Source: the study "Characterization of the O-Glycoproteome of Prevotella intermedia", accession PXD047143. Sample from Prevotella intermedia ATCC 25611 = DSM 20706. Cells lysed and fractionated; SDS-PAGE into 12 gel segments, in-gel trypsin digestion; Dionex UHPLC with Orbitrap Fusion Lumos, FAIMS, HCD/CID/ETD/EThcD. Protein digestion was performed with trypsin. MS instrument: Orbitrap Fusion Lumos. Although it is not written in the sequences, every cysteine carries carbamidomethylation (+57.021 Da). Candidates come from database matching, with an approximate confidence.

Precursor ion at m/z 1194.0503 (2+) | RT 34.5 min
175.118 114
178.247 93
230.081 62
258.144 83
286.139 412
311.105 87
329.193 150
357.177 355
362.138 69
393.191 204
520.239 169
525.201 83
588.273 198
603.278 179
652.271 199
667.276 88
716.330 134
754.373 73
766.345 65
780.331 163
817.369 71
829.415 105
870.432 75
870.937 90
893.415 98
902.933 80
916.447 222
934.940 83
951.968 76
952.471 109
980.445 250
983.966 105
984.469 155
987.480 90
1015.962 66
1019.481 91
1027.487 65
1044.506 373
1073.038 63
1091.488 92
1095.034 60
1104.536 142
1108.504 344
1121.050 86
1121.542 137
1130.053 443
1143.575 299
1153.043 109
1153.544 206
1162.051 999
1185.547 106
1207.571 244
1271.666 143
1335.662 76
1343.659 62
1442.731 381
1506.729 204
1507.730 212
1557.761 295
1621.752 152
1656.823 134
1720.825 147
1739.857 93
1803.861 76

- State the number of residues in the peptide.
  It contains 22 residues.

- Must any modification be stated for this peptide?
  Yes (oxidation on M6 and oxidation on M20).

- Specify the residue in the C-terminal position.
  It is arginine (R).

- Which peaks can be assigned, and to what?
  y1 175.118; y3 393.191; y6 652.271; y7 780.331; y8 893.415; y9 980.445; y10 1108.504; y11 1207.571; y12 1335.662; y14 1506.729; y15 1621.752; y16 1720.825; y18++ 1015.962; b3 286.139; b4 357.177; b5 520.239; b6 667.276; b7 766.345; y3-CH4SO 329.193; y6-CH4SO 588.273; y7-CH4SO 716.330; y8-CH4SO 829.415; y9-CH4SO 916.447; y10-CH4SO 1044.506; y11-CH4SO 1143.575; y12-CH4SO 1271.666; y14-CH4SO 1442.731; y15-CH4SO 1557.761; y16-CH4SO 1656.823; y17-CH4SO 1803.861; y18-CH4SO++ 983.966; b6-CH4SO 603.278; b8-CH4SO 817.369; b13-CH4SO 1343.659; a3 258.144; precursor-CH4SO++ 1162.051; precursor-NH3++ 1185.547; internal M(+15.99)VD 362.138; internal YM(+15.99)VD 525.201; y18-CH4SO++ isotope 984.469; y14 isotope 1507.730

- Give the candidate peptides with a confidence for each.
  DGLAYM(+15.99)VDGNKVQSLQGSDM(+15.99)AR, almost certain, 99%

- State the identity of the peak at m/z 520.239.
  The peak at m/z 520.239 is the ion b5, which here means the first 5 residues (DGLAY), charge 1+.

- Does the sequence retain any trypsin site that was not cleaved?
  Cleavage did not occur after K11; the total is 1.

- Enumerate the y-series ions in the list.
  y1, y3, y6, y7, y8, y9, y10, y11, y12, y14, y15, y16 and y18.